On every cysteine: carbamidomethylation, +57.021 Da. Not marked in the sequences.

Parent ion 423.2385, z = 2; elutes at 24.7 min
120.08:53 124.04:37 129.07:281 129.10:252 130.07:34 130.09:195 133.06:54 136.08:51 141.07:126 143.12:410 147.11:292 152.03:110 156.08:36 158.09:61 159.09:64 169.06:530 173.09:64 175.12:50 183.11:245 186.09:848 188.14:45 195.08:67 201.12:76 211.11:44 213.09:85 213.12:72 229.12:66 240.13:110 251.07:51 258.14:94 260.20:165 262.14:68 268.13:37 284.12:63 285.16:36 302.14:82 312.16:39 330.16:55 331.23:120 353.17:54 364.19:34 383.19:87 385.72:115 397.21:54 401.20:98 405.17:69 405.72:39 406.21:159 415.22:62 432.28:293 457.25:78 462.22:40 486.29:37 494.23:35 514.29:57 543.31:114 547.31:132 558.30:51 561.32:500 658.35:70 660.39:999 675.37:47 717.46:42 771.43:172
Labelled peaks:
ion	m/z
y1 +K	147.11
y2 +L	260.20
y3 +A	331.23
y4 +T	432.28
y5 +E	561.32
y6 +V	660.39
b2 +GQ	186.09
b3 +V	285.16
y1-H2O	129.10
y1-NH3	130.09
y5-H2O	543.31
y7-NH3	771.43
y7-H2O++	385.72
b2-NH3	169.06
b3-NH3	268.13
a2	158.09
int TA	173.09
int ETA-H2O	284.12
int ETA	302.14
int VET-H2O	312.16
int VET	330.16
int VETA	401.20
Rank 1: GQVETALK (prob. 99%)
PTMs: none | Elemental formula: C36H64N10O13 | Share of listed intensity explained: 60% | Protein match: Cell wall mannoprotein 1 (AO090023000804, Q2UGK8) | Location: 117-124 | Neutral mass: 844.462 Da | Termini: one end was not made by the enzyme | Stretches of unproven order: G1-Q2

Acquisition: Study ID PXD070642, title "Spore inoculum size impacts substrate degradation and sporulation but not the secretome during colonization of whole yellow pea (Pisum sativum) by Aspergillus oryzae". Species listed for the study: Lathyrus oleraceus and Aspergillus oryzae RIB40. The study asks how spore inoculum size affects solid-state fermentation of whole yellow pea by Aspergillus oryzae, grown for 7 days. Aqueous extracts of colonized peas from different inoculum sizes were compared by secretome proteomics, alongside enzyme assays, colonization, biomass loss and sporulation. Experimental condition: material: aqueous extract of colonized pea; time: 7 days; medium: whole yellow pea (solid-state fermentation). Proteins were cut into peptides with trypsin. Instrument for these spectra: Orbitrap Exploris 480.